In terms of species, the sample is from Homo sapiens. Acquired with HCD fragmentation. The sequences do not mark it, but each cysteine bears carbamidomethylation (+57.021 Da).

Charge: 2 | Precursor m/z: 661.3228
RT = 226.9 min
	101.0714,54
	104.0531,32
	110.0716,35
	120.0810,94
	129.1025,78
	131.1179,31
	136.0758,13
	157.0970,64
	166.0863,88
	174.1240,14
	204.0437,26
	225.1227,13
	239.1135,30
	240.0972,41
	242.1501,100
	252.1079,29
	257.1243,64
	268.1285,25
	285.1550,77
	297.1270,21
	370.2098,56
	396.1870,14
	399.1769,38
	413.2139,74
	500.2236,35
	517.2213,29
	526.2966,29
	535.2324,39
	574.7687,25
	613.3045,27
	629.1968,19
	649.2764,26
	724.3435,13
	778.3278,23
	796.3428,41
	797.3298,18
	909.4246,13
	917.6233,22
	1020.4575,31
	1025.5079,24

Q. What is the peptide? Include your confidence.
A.
* [+43.0058]-LQQLFNHTMF (confidence 99%)

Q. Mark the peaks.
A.
imm. Q: 101.0714
imm. M: 104.0531
imm. H: 110.0716
imm. F: 120.0810
a1: 129.1025
b1: 157.0970
y1: 166.0863
int HT: 239.1135
int QL: 242.1501
int NH: 252.1079
int QQ: 257.1243
b2-NH3: 268.1285
b2: 285.1550
y2: 297.1270
int QQL: 370.2098
b3-NH3: 396.1870
int FNH: 399.1769
b3: 413.2139
int FNHT: 500.2236
y4-H2O: 517.2213
b4: 526.2966
y4: 535.2324
y9-NH3^2: 574.7687
y5: 649.2764
y6-H2O: 778.3278
y6: 796.3428
y7: 909.4246
y8-NH3: 1020.4575
b8: 1025.5079

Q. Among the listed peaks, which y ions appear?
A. y1, y2, y4, y5, y6 and y7.

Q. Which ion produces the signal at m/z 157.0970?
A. m/z 157.0970 = b1; the first residue (L), charge 1+.

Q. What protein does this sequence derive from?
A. Myosin-10 (MYH10, P35580), residues 483 to 492 (not unique: other genes encoding it, 3).

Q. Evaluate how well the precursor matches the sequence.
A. The m/z calculates to 661.3215, so the error is +1.9 ppm.